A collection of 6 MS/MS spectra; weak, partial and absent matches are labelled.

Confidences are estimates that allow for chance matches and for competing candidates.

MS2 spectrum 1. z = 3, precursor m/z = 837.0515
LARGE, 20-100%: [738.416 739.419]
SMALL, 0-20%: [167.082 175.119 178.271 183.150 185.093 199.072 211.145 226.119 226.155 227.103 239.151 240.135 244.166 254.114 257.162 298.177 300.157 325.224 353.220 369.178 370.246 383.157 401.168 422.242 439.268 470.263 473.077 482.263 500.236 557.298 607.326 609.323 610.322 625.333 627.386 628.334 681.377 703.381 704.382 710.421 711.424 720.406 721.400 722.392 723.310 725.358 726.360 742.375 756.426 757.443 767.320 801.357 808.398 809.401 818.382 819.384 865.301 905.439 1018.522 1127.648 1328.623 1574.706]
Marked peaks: no ion series assigned
ID: no reliable match

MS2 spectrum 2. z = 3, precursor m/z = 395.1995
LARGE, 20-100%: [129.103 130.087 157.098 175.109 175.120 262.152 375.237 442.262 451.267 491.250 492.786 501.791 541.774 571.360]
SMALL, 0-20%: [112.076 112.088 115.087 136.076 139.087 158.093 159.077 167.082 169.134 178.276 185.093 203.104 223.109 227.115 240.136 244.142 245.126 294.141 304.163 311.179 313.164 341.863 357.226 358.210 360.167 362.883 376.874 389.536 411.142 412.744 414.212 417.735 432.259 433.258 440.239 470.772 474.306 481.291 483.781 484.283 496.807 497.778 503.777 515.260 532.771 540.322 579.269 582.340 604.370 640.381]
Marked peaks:
112.088,imm R-NH3
158.093,y1-NH3
175.109,a2
175.120,y1
185.093,b2-H2O
203.104,b2
244.142,y2-H2O
245.126,y2-NH3
262.152,y2
357.226,y3-H2O
358.210,y3-NH3
375.237,y3
411.142,int. SRS[Phospho]
442.262,y8-H3PO4(2+)
474.306,y4
491.250,y8(2+)
492.786,y9-H3PO4(2+)
515.260,b5-H3PO4
532.771,y9-H2O(2+)
541.774,y9(2+)
571.360,y5
640.381,y6-H3PO4
ID: TTSRS[Phospho]PVLSR (confidence 0.90); or TTS[Phospho]RSPVLSR (confidence 0.10)
The doubt is over which residue is modified.
Precursor error: +0.7 ppm

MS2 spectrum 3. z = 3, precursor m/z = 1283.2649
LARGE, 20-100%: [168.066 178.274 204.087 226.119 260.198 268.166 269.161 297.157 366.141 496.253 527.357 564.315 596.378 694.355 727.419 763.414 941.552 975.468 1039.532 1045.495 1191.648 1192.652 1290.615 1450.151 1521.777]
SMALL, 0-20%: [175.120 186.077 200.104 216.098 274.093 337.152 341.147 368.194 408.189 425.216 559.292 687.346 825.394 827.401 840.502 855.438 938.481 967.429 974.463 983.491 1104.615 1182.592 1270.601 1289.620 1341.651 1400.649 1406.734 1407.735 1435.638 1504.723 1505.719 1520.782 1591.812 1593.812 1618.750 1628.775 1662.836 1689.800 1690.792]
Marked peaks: no ion series assigned
ID: unidentified

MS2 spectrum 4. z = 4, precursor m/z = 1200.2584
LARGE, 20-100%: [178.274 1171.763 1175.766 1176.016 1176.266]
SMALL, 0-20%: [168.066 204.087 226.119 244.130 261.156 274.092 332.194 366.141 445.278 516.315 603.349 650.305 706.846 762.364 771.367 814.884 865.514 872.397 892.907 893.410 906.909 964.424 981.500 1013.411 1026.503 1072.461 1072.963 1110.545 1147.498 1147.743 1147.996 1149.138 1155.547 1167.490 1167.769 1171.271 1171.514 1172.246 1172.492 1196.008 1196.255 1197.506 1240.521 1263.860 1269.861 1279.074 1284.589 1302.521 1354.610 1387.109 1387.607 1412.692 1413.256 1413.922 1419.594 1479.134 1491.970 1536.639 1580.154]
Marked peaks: no ion series assigned
ID: unknown

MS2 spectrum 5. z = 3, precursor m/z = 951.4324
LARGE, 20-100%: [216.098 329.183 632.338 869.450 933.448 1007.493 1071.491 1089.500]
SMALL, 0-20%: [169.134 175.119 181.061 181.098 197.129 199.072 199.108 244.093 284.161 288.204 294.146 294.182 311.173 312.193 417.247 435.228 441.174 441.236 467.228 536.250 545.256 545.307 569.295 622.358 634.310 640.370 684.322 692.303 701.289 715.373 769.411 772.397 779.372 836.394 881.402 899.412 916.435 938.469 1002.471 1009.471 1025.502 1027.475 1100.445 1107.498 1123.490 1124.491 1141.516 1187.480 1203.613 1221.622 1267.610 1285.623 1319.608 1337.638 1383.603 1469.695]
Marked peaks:
169.134,int. PV-CO
175.119,y1
181.098,int. PT-H2O
197.129,int. PV
199.072,b2-NH3
199.108,int. PT
216.098,b2
244.093,int. QD
284.161,int. PVS
288.204,y2
294.182,int. LPT-H2O
311.173,b3-H2O
312.193,int. LPT
329.183,b3
417.247,y3
435.228,y8-CH4SO(2+)
441.236,int. PTLE
467.228,y8(2+)
545.256,y10-H3PO4(2+)
545.307,y4
569.295,int. PTLEQ
622.358,b6-H2O
632.338,y5
640.370,b6
684.322,int. PTLEQD
692.303,y12(2+)
715.373,y6-CH4SO
769.411,b7
772.397,y7-CH4SO
779.372,y6
836.394,y7
869.450,y8-CH4SO
933.448,y8
1002.471,y9-H3PO4
1089.500,y10-H3PO4
1100.445,y9
1123.490,y10-CH4SO
1124.491,y10-CH4SO isotope
1187.480,y10
1285.623,y12-H3PO4
1319.608,y12-CH4SO
1337.638,b13-H2O
1383.603,y12
1469.695,b14
ID: SQLPTLEQDGGTQNPVSS[Phospho]PGM[Oxidation]SQELR (confidence 0.98)
Precursor error: +2.0 ppm

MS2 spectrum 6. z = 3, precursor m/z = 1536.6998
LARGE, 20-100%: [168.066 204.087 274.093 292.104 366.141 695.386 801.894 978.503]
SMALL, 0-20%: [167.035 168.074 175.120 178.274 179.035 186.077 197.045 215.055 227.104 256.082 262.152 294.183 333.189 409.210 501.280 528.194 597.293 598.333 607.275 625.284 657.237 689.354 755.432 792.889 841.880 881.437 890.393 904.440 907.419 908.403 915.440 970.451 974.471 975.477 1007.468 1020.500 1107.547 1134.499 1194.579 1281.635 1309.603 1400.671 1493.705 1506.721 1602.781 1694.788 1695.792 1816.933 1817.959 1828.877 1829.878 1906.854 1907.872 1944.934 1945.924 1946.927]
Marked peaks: no ion series assigned
ID: unassigned

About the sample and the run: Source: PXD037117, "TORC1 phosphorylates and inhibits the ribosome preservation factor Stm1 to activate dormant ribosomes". Species in the dataset: Saccharomyces cerevisiae and Homo sapiens. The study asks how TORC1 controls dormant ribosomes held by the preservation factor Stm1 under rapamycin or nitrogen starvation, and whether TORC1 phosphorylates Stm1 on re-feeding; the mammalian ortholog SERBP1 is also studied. Mass spectrometer: Orbitrap Fusion Lumos.